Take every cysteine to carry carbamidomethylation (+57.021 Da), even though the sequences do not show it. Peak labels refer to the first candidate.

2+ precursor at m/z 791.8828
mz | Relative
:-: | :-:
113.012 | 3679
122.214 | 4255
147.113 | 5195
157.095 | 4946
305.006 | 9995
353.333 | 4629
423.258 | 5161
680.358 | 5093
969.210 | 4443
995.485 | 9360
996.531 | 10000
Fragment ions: 147.113 (y1); 423.258 (y3); 680.358 (y5); 995.485 (y8)
Possible identities: {"GTSENVDSIEQYLK": "high"}
Monoisotopic mass: 1581.7522 Da
Error: -0.7 ppm
Explained intensity: 37%
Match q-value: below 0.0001
Protein match: Nonaprenyl diphosphate synthase (grcC1, O06428)
Organism: Mycobacterium tuberculosis
Stretches of unproven order: G1-V6, D7-I9, E10-Q11, Y12-L13

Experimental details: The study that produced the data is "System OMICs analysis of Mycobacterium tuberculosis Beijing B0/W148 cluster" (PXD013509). Organism of origin: Mycobacterium tuberculosis. Proteogenomic and multi-omics characterisation of Mycobacterium tuberculosis strain RUS_B0, a representative of the Beijing B0/W148 cluster, compared with reference strain H37Rv. Label-free proteomics of cultured cells was combined with genome and RNA-seq data to find expression differences, correct gene start sites and identify new genes; the H37Rv proteome came from a separate dataset. Recorded for this sample: material: cells; medium: Middlebrook 7H9 with OADC; extract: whole-cell lysate, in-gel trypsin digest. Digestion: trypsin. For these measurements the instrument was Q Exactive.